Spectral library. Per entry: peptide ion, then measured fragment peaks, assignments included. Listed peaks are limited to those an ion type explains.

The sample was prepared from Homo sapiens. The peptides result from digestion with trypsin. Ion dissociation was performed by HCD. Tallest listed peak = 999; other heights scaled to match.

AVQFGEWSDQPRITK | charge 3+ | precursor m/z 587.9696
129.102 151 "y1-H2O" / 130.087 95 "y1-NH3" / 143.118 999 "a2" / 147.113 177 "y1" /
159.092 453 "imm(W)" / 171.113 432 "b2" / 187.071 253 "internal-GE" / 205.097 102 "internal-FG" /
228.134 40 "internal-VQ" / 248.138 152 "internal-QF-CO" / 248.161 90 "y2" / 274.119 65 "internal-WS" /
276.133 87 "internal-QF" / 299.172 324 "b3" / 316.130 35 "internal-EW" / 334.140 125 "internal-FGE" /
371.731 71 "y6^2+" / 373.150 74 "internal-GEW" / 389.147 67 "internal-WSD" / 472.762 206 "y8^2+" /
520.220 33 "internal-FGEW" / 557.289 88 "y9-NH3^2+" / 565.802 551 "y9^2+" / 596.392 36 "y5-H2O" /
597.370 38 "y5-NH3" / 614.399 641 "y5" / 621.314 34 "y10-H2O^2+" / 630.329 101 "y10^2+" /
649.831 33 "y11-H2O^2+" / 658.835 572 "y11^2+" / 725.426 100 "y6-NH3" / 732.369 582 "y12^2+" /
742.459 610 "y6" / 787.395 411 "y13-H2O^2+" / 787.889 580 "y13-NH3^2+" / 796.394 237 "y13^2+" /
857.485 318 "y7" / 926.504 101 "y8-H2O" / 927.490 117 "y8-NH3" / 944.517 746 "y8" /
1130.595 439 "y9" / 1316.672 247 "y11"
Chance of being right: 99%

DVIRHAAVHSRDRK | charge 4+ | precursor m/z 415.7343
129.102 412 "y1-H2O" / 130.086 159 "y1-NH3" / 147.113 148 "y1" / 187.108 858 "a2" /
215.103 84 "b2" / 221.128 528 "y5^3+" / 303.215 43 "y2" / 311.177 119 "b5^2+" /
346.697 31 "b6^2+" / 347.195 33 "y9^3+" / 386.978 107 "y13^4+" / 387.226 46 "y13^4+ isotope" /
391.207 40 "y6-NH3^2+" / 392.885 31 "y10^3+" / 393.218 42 "y10^3+ isotope" / 399.720 29 "y6^2+" /
411.476 150 "parent-NH3^4+" / 411.725 94 "parent-NH3^4+ isotope" / 440.743 28 "y7-NH3^2+" / 444.917 205 "y11^3+" /
449.255 146 "y7^2+" / 467.257 29 "b4-NH3" / 476.263 41 "y8-NH3^2+" / 482.612 999 "y12^3+" /
511.281 125 "y9-H2O^2+" / 515.634 158 "y13^3+" / 520.290 216 "y9^2+" / 588.816 143 "y10^2+" /
621.348 123 "b5" / 644.346 82 "y5-NH3"
Chance of being right: 99%

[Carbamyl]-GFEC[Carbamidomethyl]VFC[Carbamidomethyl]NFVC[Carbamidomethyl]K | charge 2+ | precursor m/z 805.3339
120.081 542 "imm(F)" / 129.103 75 "y1-H2O" / 130.086 88 "y1-NH3" / 133.043 60 "imm(C(cam))" /
147.113 136 "y1" / 220.108 44 "a2" / 232.112 99 "internal-C[Carbamidomethyl]V-CO" / 248.103 336 "b2" /
260.108 80 "internal-C[Carbamidomethyl]V" / 262.118 19 "internal-NF" / 272.070 50 "internal-EC[Carbamidomethyl]-H2O" / 275.081 19 "internal-C[Carbamidomethyl]N" /
277.118 134 "internal-FE" / 289.134 63 "y2-H2O" / 290.081 85 "internal-EC[Carbamidomethyl]" / 307.143 646 "y2" /
308.107 50 "internal-FC[Carbamidomethyl]" / 349.150 24 "a3" / 361.188 24 "internal-NFV" / 371.139 63 "internal-EC[Carbamidomethyl]V-H2O" /
377.146 439 "b3" / 389.146 20 "internal-EC[Carbamidomethyl]V" / 406.212 214 "y3" / 407.173 44 "internal-C[Carbamidomethyl]VF" /
422.149 142 "internal-FC[Carbamidomethyl]N" / 437.149 78 "internal-FEC[Carbamidomethyl]" / 521.220 63 "internal-VFC[Carbamidomethyl]N" / 537.175 124 "b4" /
553.281 155 "y4" / 569.219 101 "internal-FC[Carbamidomethyl]NF" / 608.247 14 "a5" / 636.243 87 "b5" /
650.296 19 "y5-NH3" / 667.322 164 "y5" / 783.307 23 "b6" / 827.355 534 "y6" /
957.390 56 "y7-NH3" / 974.422 999 "y7" / 1056.468 19 "y8-NH3" / 1073.488 353 "y8" /
1204.447 37 "b9" / 1216.496 48 "y9-NH3" / 1233.522 336 "y9" / 1362.565 50 "y10"
Chance of being right: 99%

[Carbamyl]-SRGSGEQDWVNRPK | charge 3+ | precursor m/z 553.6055
129.102 142 "y1-H2O" / 130.087 53 "y1-NH3" / 147.113 67 "y1" / 159.092 599 "imm(W)" /
244.093 28 "internal-QD" / 244.165 108 "y2" / 271.151 66 "internal-NR" / 287.147 67 "b2" /
307.193 59 "y5^2+" / 370.219 62 "internal-VNR" / 391.721 57 "y6-NH3^2+" / 400.231 125 "y6^2+" /
431.201 125 "b4" / 488.221 224 "b5" / 497.283 133 "y4-NH3" / 514.311 795 "y4" /
547.606 27 "parent-H2O^3+" / 547.931 137 "parent-NH3^3+" / 589.272 74 "a6" / 596.354 84 "y5-NH3" /
600.242 54 "b6-NH3" / 613.379 790 "y5" / 617.264 608 "b6" / 708.329 70 "b12^2+" /
745.322 133 "b7" / 799.460 384 "y6" / 842.338 59 "b8-H2O" / 843.325 230 "b8-NH3" /
860.349 999 "b8" / 914.485 312 "y7" / 1046.431 130 "b9"
Chance of being right: 99%